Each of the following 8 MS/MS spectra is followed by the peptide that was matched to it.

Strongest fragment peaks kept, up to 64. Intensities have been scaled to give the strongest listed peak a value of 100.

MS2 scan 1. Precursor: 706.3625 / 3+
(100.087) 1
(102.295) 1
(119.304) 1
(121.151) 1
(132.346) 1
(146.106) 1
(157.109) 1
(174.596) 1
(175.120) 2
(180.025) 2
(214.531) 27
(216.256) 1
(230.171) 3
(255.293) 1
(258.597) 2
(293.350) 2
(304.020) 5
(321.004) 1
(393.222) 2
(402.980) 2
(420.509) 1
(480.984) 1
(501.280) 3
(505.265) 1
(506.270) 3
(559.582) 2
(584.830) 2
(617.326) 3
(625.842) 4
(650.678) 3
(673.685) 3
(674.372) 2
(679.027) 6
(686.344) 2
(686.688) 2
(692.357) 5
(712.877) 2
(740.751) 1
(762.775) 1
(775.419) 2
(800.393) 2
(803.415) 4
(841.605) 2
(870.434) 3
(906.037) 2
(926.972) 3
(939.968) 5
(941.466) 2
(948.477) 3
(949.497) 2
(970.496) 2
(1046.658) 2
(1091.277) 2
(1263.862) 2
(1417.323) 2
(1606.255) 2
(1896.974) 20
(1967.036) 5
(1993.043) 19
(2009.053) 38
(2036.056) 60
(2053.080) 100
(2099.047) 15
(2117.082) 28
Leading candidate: [TMT6plex]-NQTTEM[Oxidation]RPERQPQTR
Estimated confidence: 0.90
Mods: a TMT 6/10/11-plex tag on the N-terminus and oxidation on M6
Calculated monoisotopic mass: 2116.0646 Da
Intensity explained: 12%
From protein: Cornulin (CRNN, Q9UBG3)
Location: 201-215
Taxon: Homo sapiens
Stretches of unproven order: N1-T4, M6-R7, P8-E9, R10-Q11, P12-T14
Assigned peaks:
- y1-18, 157.109
- y1, 175.120
- tag ion, 230.171
- y6^2, 393.222
- y4, 501.280
- y8^2, 506.270
- b4, 674.372
- a5, 775.419
- b11-17^2, 800.393
- b5, 803.415
- precursor, 2117.082

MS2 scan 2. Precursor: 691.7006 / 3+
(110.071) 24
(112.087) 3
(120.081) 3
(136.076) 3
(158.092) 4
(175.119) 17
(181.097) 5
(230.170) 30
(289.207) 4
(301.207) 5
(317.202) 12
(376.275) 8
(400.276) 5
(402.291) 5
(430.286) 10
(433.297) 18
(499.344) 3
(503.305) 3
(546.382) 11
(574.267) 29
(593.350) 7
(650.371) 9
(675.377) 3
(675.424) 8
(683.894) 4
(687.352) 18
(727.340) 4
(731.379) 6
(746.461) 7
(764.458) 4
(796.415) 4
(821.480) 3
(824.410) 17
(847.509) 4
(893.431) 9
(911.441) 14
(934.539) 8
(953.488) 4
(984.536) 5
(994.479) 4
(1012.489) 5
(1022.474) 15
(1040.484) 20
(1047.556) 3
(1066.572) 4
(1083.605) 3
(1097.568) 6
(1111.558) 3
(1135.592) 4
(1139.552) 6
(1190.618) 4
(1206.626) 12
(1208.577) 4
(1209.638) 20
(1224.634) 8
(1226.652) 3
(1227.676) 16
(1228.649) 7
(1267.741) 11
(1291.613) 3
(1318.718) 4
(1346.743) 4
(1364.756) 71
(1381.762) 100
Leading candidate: [TMT6plex]-DNDIHSEVSTAELGK[TMT6plex]
Estimated confidence: 0.99
Mods: a TMT 6/10/11-plex tag on the N-terminus and a TMT 6/10/11-plex tag on K15
Calculated monoisotopic mass: 2072.0792 Da
Intensity explained: 40%
From protein: FYVE, RhoGEF and PH domain-containing protein 4 (FGD4, Q96M96)
Location: 537-551
Taxon: Homo sapiens
Stretches of unproven order: D1-D3
Assigned peaks:
- immonium H, 110.071
- tag ion, 230.170
- a1, 317.202
- y1, 376.275
- y2, 433.297
- y3, 546.382
- b3, 574.267
- y4, 675.424
- b4, 687.352
- y5, 746.461
- a5, 796.415
- b5, 824.410
- y6, 847.509
- b6-18, 893.431
- b6, 911.441
- y7, 934.539
- a7, 1012.489
- b7-18, 1022.474
- b7, 1040.484
- a8, 1111.558
- b8, 1139.552
- b9-18, 1208.577

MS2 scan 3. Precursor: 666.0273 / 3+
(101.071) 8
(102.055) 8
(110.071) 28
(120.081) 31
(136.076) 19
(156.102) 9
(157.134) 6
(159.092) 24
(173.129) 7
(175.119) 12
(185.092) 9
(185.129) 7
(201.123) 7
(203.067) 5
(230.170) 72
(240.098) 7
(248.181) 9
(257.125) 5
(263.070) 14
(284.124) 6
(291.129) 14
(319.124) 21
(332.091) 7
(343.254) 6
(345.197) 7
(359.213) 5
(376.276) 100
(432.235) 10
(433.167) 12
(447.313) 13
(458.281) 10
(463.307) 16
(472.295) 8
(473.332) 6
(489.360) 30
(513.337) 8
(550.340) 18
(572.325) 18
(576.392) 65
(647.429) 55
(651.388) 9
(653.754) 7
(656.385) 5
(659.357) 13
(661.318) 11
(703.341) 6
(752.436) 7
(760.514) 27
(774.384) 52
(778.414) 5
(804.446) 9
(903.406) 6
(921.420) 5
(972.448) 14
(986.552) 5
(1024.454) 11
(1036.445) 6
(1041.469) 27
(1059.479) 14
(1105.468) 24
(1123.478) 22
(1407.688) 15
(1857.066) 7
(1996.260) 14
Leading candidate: [TMT6plex]-DLNSDM[Oxidation]DSILASLK[TMT6plex]
Estimated confidence: 0.99
Mods: a TMT 6/10/11-plex tag on the N-terminus, oxidation on M6 and a TMT 6/10/11-plex tag on K14
Calculated monoisotopic mass: 1995.0600 Da
Intensity explained: 56%
From protein: Trifunctional enzyme subunit alpha, mitochondrial (HADHA, P40939)
Location: 647-660
Taxon: Homo sapiens
Stretches of unproven order: none
Assigned peaks:
- int. LA-28, 157.134
- int. SI-28, 173.129
- int. LA, 185.129
- int. SI, 201.123
- int. SD, 203.067
- tag ion, 230.170
- int. DM[Oxidation], 263.070
- b1, 345.197
- y1, 376.276
- b2, 458.281
- y2, 489.360
- b3, 572.325
- y3, 576.392
- y4, 647.429
- b4, 659.357
- y5, 760.514
- b5, 774.384
- b6-18, 903.406
- b6, 921.420
- b7-64, 972.448
- b7, 1036.445
- b8-64, 1059.479
- b8-18, 1105.468
- b8, 1123.478

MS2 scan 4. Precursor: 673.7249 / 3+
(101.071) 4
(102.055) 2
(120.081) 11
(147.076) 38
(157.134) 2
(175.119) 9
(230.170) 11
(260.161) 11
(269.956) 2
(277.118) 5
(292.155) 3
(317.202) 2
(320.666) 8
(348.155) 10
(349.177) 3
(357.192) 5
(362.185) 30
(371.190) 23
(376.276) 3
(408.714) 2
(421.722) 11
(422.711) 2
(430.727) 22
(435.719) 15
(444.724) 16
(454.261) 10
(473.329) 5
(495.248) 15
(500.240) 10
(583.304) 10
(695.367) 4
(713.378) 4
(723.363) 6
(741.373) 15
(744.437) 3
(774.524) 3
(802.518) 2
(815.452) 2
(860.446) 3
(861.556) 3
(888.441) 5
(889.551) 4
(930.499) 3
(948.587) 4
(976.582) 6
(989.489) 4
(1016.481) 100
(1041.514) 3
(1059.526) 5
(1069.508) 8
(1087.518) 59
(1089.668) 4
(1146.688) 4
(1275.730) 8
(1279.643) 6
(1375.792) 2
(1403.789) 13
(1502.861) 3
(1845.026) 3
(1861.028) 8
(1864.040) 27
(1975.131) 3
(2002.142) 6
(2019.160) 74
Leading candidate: [TMT6plex]-K[TMT6plex]QSSSLGEQVQTLR
Estimated confidence: 0.90
Mods: a TMT 6/10/11-plex tag on the N-terminus and a TMT 6/10/11-plex tag on K1
Calculated monoisotopic mass: 2018.1526 Da
Intensity explained: 23%
From protein: Rootletin (CROCC, Q5TZA2)
Location: 1782-1795
Taxon: Homo sapiens
Stretches of unproven order: K1-S3, Q11-L13
Assigned peaks:
- immonium Q, 101.071
- immonium E, 102.055
- y1, 175.119
- tag ion, 230.170
- y6, 744.437
- a3, 774.524
- b3, 802.518
- a4, 861.556
- b4, 889.551
- y8, 930.499
- a5, 948.587
- b5, 976.582
- b6, 1089.668
- b7, 1146.688
- b8, 1275.730
- a9, 1375.792
- b9, 1403.789
- b10, 1502.861
- precursor, 2019.160

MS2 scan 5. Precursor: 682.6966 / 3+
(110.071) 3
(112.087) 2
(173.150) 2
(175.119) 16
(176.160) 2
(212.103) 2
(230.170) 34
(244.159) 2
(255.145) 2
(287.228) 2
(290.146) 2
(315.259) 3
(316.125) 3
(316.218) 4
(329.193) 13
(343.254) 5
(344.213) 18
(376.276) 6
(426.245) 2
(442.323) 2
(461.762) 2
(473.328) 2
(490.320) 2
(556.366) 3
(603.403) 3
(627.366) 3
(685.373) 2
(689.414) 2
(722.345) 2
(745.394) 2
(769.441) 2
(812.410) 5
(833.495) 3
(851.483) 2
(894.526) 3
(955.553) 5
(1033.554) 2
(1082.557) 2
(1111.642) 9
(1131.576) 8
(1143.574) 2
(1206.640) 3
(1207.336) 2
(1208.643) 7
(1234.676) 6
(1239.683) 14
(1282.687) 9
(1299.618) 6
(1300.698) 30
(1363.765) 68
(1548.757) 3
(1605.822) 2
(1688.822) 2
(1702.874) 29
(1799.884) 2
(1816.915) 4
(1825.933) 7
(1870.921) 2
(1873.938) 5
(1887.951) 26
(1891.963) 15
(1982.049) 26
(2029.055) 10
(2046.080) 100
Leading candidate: [TMT6plex]-NPGGQEMNRTELNK[TMT6plex]
Estimated confidence: 0.90
Mods: a TMT 6/10/11-plex tag on the N-terminus and a TMT 6/10/11-plex tag on K14
Calculated monoisotopic mass: 2045.0730 Da
Intensity explained: 38%
From protein: Sickle tail protein homolog (KIAA1217, Q5T5P2)
Location: 1532-1545
Taxon: Homo sapiens
Stretches of unproven order: G3-E6, M7-R9, T10-E11
Assigned peaks:
- immonium R-17, 112.087
- tag ion, 230.170
- a1, 316.218
- b1, 344.213
- y1, 376.276
- y2, 490.320
- y3, 603.403
- b11^2, 722.345
- b6, 812.410
- y5, 833.495
- y8, 1234.676
- y12, 1605.822
- y13, 1702.874
- precursor, 2046.080

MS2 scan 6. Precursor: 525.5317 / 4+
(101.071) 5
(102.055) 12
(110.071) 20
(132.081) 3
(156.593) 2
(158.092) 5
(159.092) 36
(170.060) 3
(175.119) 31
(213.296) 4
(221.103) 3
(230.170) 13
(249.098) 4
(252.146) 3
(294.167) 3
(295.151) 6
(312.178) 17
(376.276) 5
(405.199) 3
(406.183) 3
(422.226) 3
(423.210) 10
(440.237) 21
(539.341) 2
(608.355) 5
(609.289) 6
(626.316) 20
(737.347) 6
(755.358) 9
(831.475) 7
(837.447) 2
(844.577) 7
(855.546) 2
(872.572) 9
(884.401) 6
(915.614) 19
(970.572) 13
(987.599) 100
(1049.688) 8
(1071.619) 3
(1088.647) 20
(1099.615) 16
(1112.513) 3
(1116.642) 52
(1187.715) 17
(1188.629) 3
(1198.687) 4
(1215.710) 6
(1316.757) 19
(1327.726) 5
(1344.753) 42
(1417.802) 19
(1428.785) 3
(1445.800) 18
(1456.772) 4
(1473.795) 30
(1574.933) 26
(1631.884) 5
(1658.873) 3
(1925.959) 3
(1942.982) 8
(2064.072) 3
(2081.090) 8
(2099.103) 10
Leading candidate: [TMT6plex]-RK[TMT6plex]EDEVEEWQHR
Estimated confidence: 0.99
Mods: a TMT 6/10/11-plex tag on the N-terminus and a TMT 6/10/11-plex tag on K2
Calculated monoisotopic mass: 2098.0961 Da
Intensity explained: 80%
From protein: Ezrin (EZR, P15311)
Location: 437-448
Taxon: Homo sapiens
Stretches of unproven order: R1-E3
Assigned peaks:
- immonium Q, 101.071
- immonium E, 102.055
- immonium H, 110.071
- y2^2, 156.593
- y1-17, 158.092
- immonium W, 159.092
- y1, 175.119
- tag ion, 230.170
- y2-18, 294.167
- y2-17, 295.151
- y2, 312.178
- y3-18, 422.226
- y3-17, 423.210
- y3, 440.237
- b6^2, 608.355
- y4-17, 609.289
- y4, 626.316
- y5-18, 737.347
- y5, 755.358
- a3, 844.577
- b3-17, 855.546
- b3, 872.572
- y6, 884.401
- b4-17, 970.572
- b4, 987.599
- a5, 1088.647
- b5-17, 1099.615
- y8, 1112.513
- b5, 1116.642
- a6, 1187.715
- b6-17, 1198.687
- b6, 1215.710
- a7, 1316.757
- b7-17, 1327.726
- b7, 1344.753
- a8, 1445.800
- b8-17, 1456.772
- b8, 1473.795
- precursor, 2099.103

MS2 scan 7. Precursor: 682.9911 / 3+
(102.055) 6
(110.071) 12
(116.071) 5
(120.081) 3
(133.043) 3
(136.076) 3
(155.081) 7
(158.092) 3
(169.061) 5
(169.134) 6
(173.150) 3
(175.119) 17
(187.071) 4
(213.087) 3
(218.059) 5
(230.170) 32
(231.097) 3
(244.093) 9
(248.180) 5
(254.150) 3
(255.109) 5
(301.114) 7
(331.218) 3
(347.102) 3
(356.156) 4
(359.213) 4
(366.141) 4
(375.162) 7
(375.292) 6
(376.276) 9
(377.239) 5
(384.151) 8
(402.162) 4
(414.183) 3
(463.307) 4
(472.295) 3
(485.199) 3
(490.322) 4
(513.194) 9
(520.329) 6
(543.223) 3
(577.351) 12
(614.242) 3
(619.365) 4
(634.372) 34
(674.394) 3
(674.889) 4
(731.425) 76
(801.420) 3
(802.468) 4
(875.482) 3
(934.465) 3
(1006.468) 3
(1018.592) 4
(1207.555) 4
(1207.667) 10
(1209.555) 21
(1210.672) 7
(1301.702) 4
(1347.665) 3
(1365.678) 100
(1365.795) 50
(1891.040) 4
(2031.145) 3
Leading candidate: [Acetyl]-SGGGTETPVGC[Carbamidomethyl]EAAPGGGSK[TMT6plex]
Estimated confidence: 0.99
Mods: acetylation on the N-terminus, carbamidomethylation on C11 and a TMT 6/10/11-plex tag on K20
Calculated monoisotopic mass: 2045.9527 Da
Intensity explained: 42%
From protein: Biogenesis of lysosome-related organelles complex 1 subunit 5 (BLOC1S5, Q8TDH9)
Location: 2-21
Taxon: Homo sapiens
Stretches of unproven order: S1-G2, E6-A13
Assigned peaks:
- a1, 102.055
- immonium C(cam), 133.043
- b2-18, 169.061
- b2, 187.071
- tag ion, 230.170
- b3, 244.093
- int. PVG, 254.150
- b4, 301.114
- int. GC[Carbamidomethyl]E, 347.102
- int. PGGGS, 356.156
- y1, 376.276
- b5-18, 384.151
- b5, 402.162
- int. PVGC[Carbamidomethyl], 414.183
- y2, 463.307
- b6-18, 513.194
- y3, 520.329
- int. PVGC[Carbamidomethyl]E, 543.223
- y4, 577.351
- b7-18, 614.242
- y5, 634.372
- y6, 731.425
- y7, 802.468

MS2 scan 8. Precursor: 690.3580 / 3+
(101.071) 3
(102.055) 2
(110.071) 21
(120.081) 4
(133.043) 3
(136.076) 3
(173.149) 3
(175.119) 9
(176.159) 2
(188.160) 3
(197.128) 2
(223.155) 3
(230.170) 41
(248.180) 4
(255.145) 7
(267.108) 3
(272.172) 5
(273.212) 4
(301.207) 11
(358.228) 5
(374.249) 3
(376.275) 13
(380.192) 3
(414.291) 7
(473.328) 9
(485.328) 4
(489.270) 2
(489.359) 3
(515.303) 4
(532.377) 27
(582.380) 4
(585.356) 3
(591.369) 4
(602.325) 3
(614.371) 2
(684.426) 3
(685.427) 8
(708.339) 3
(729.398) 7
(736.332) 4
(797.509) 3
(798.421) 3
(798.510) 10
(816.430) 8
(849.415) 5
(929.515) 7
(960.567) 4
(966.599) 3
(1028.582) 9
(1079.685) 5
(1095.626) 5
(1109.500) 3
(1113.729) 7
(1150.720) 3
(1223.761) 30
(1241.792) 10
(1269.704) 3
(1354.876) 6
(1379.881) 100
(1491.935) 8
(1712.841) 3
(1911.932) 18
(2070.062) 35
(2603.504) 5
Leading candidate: [TMT6plex]-QMSC[Carbamidomethyl]LMEALEDK[TMT6plex]R
Estimated confidence: 0.90
Mods: a TMT 6/10/11-plex tag on the N-terminus, carbamidomethylation on C4 and a TMT 6/10/11-plex tag on K12
Calculated monoisotopic mass: 2068.0521 Da
Intensity explained: 20%
From protein: Golgi apparatus protein 1 (GLG1, Q92896)
Location: 1089-1101
Taxon: Homo sapiens
Stretches of unproven order: S3-C4, M6-E7, A8-D11
Assigned peaks:
- immonium Q, 101.071
- immonium E, 102.055
- immonium C(cam), 133.043
- y1, 175.119
- tag ion, 230.170
- b1, 358.228
- b2, 489.270
- y2, 532.377
- a4, 708.339
- b4, 736.332
- b5, 849.415
- y6, 960.567
- b7, 1109.500

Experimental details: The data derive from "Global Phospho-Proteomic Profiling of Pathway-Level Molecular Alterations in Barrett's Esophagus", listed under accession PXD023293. Sample source (organism): Homo sapiens. Protease used: trypsin. Instrument for these spectra: Q Exactive HF-X. Charge deconvolution was applied to those fragments whose charge was readable.